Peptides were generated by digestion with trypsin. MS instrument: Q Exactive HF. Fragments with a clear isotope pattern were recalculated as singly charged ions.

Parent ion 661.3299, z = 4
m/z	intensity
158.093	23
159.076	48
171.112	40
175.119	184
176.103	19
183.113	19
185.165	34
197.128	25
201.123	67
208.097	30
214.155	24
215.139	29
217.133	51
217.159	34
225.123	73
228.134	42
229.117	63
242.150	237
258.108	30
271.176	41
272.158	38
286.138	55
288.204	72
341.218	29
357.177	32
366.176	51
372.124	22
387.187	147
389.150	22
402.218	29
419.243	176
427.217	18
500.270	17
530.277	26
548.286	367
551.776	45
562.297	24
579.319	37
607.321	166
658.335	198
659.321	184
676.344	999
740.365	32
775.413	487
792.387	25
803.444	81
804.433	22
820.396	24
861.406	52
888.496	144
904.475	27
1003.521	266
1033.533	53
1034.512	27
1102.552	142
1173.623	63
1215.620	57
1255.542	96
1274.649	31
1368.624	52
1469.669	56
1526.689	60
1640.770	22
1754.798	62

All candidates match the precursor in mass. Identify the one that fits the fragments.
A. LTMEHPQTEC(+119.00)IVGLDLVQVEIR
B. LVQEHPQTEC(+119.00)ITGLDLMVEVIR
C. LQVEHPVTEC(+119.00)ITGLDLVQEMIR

The answer is LQVEHPVTEC(+119.00)ITGLDLVQEMIR, option C. Ion types: b and y; matched: 3 for A, 4 for B and 22 for C.

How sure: very likely
Explained peaks: y1-17 (158.093), internal-TG (159.076), internal-GL (171.112), y1 (175.119), internal-VT-18 (183.113), internal-PV (197.128), internal-VT (201.123), a2 (214.155), internal-IT (215.139), b2-17 (225.123), internal-QV (228.134), internal-VE (229.117), b2 (242.150), internal-QE (258.108), y2-17 (271.176), internal-ITG (272.158), internal-GLD (286.138), y2 (288.204), b3 (341.218), internal-QVE (357.177), internal-VEH (366.176), internal-TGLD (387.187), internal-QEM (389.150), b7(2+) (402.218), y3 (419.243), internal-PVTE (427.217), y4-18 (530.277), y4 (548.286), b5 (607.321), y5-18 (658.335), y5-17 (659.321), y5 (676.344), y6 (775.413), b7 (803.444), b14(2+) (820.396), y14-17(2+) (861.406), y7 (888.496), b8 (904.475), y8 (1003.521), b9 (1033.533), y10 (1173.623), b10 (1255.542), b11 (1368.624), b12 (1469.669), b13 (1526.689), b15 (1754.798)